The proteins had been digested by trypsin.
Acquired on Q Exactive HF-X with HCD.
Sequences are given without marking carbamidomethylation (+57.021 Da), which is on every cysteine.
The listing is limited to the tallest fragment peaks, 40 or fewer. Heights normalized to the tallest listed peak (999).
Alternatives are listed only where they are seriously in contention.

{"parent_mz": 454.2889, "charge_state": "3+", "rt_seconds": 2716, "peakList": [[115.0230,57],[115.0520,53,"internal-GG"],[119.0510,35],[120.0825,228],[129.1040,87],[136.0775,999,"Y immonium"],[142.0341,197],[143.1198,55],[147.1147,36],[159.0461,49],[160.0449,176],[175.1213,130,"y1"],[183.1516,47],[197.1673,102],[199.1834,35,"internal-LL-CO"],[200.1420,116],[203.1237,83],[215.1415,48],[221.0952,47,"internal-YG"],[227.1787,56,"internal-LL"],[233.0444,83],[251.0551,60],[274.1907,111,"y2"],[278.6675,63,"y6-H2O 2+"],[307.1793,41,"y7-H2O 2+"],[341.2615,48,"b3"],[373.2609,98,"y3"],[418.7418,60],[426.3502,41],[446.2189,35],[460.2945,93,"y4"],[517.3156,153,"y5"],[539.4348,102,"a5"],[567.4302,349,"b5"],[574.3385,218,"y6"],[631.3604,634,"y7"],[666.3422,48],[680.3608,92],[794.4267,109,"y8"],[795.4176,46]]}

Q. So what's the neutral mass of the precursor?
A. By the relation M = (m/z − 1.00728) × 3, M is 1359.845 Da.

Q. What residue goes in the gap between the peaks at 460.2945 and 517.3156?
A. It works out to 57.0211, which fits glycine (G) (residue mass 57.0215).

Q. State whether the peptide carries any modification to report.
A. None.

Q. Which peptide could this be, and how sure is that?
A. KVLLLYGGGSVVR
How sure: 0.95

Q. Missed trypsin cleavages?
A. Uncut after K1; total 1.

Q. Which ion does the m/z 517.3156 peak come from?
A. For m/z 517.3156, the assignment is y5: the last 5 residues (GSVVR), charge 1+.